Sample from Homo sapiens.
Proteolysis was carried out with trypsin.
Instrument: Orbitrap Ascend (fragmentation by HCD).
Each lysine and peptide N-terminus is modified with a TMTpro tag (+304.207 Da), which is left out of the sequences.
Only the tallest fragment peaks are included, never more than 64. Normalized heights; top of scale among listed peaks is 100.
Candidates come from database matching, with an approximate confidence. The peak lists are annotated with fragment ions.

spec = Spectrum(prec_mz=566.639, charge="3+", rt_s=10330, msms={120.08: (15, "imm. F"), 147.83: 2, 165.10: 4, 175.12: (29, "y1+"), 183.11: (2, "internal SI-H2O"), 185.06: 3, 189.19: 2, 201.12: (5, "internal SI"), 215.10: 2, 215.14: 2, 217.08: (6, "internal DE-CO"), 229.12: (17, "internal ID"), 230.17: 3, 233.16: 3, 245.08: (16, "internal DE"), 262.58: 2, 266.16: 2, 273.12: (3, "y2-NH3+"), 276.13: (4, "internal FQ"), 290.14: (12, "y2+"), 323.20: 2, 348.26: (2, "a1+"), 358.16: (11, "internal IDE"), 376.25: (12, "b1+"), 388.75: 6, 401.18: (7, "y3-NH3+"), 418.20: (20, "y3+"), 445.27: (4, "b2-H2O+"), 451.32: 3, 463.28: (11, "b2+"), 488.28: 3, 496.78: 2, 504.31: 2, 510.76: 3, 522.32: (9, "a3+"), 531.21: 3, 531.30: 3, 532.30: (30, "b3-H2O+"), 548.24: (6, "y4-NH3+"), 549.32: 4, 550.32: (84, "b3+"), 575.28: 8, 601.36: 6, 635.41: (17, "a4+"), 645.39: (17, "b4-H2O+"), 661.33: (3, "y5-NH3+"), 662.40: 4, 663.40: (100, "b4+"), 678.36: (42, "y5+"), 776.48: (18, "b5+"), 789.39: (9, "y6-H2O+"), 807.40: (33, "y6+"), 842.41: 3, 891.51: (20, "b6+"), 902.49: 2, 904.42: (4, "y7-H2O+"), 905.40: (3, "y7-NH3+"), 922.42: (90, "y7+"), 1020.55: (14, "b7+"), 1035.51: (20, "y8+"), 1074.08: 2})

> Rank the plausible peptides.
1. ASSIIDELFQDR | near certain, 99%

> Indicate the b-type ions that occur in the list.
b1, b2, b3, b4, b5, b6 and b7.

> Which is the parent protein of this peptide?
Clusterin (CLU, P10909), residues 183 to 194.

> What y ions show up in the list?
y1, y2, y3, y5, y6, y7 and y8.